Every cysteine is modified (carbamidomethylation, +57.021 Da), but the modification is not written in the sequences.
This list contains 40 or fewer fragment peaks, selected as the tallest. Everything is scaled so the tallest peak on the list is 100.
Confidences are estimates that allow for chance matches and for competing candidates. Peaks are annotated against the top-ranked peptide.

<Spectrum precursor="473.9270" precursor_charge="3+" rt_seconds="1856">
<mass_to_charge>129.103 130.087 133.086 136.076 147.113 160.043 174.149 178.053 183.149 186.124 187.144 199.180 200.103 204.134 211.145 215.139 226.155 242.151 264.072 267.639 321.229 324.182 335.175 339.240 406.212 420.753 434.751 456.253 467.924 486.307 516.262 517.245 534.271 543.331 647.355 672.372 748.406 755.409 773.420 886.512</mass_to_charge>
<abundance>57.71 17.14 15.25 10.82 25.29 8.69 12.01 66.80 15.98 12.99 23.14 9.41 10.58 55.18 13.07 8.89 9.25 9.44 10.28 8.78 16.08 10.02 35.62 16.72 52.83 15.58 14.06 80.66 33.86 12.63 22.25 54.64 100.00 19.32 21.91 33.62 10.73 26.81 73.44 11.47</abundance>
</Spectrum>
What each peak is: 147.11 y1 +K, 204.13 y2 +G, 335.18 y3 +M, 406.21 y4 +A, 534.27 y5 +Q, 267.64 y5²⁺, 647.36 y6 +I, 324.18 y6²⁺, 748.41 y7 +T, 226.16 b2 +KP, 339.24 b3 +I, 486.31 b4 +F, 543.33 b5 +G, 672.37 b6 +E, 773.42 b7 +T, 886.51 b8 +I, 129.10 y1-H2O, 130.09 y1-NH3, 186.12 y2-H2O, 517.25 y5-NH3, 321.23 b3-H2O, 755.41 b7-H2O, 434.75 b8-H2O²⁺, 467.92 parent-H2O³⁺, 183.15 internal PI-CO, 187.14 internal TI-CO, 200.10 internal QA, 211.15 internal PI, 215.14 internal TI, 242.15 internal IQ
Interpretation: KPIFGETIQAMGK
Assignment confidence: almost certain
Modified residues: none | Elemental formula: C64H106N16O18S | Calculated mass: 1418.7592 Da | Intensity explained: 76% | Source protein: Paxillin-B (paxB, Q8MML5) | Order taken from the database: K1-P2

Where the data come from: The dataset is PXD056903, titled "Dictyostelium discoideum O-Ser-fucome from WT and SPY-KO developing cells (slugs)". The sample was obtained from Dictyostelium discoideum. Recorded for this sample: strain: AX3; genotype: wild type; treatment: immunoprecipitation with anti-O-Ser-fucose antibody; extract: anti-FOS immunoprecipitate. The protease here was trypsin. The peptide ions were fragmented by HCD; the mass spectrometer was Q Exactive Plus.